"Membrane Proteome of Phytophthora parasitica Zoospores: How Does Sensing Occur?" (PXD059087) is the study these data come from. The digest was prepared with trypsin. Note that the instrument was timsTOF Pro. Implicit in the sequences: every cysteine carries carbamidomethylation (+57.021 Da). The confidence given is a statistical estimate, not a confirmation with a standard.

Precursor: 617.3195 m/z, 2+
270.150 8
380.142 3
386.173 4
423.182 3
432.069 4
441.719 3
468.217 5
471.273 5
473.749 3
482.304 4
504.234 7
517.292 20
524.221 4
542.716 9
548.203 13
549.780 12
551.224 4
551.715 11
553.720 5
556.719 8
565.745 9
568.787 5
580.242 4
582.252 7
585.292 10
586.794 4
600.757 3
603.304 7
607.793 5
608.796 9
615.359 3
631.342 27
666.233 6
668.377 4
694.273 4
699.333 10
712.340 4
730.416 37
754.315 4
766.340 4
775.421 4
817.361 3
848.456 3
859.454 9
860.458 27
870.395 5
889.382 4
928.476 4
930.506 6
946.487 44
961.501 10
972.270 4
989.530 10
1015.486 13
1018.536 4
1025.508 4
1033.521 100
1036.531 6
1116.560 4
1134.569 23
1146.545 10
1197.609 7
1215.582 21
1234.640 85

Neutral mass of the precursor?
Evaluating 2 × (m/z − 1.00728) gives 1232.624 Da.

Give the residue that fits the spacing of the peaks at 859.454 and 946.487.
Taking the difference yields 87.033, in agreement with serine (S), residue mass 87.032.

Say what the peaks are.
- 517.292: y(5)
- 631.342: y(6) +N
- 730.416: y(7) +V
- 859.454: y(8) +E
- 946.487: y(9) +S
- 473.749: y(9) 2+
- 1033.521: y(10) +S
- 1134.569: y(11) +T
- 504.234: b(5)
- 603.304: b(6) +V
- 889.382: b(9) +NGD
- 928.476: y(9)-H2O
- 1116.560: y(11)-H2O
- 270.150: b(3)-H2O
- 585.292: b(6)-H2O
- 699.333: b(7)-H2O

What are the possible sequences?
1. VTSSEVNGDVVK: confident

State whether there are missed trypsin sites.
There are none.

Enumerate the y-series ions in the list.
y5, y6, y7, y8, y9, y10 and y11.

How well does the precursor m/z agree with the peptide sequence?
The calculated m/z equals 617.3197; accordingly, the error equals -0.3 ppm.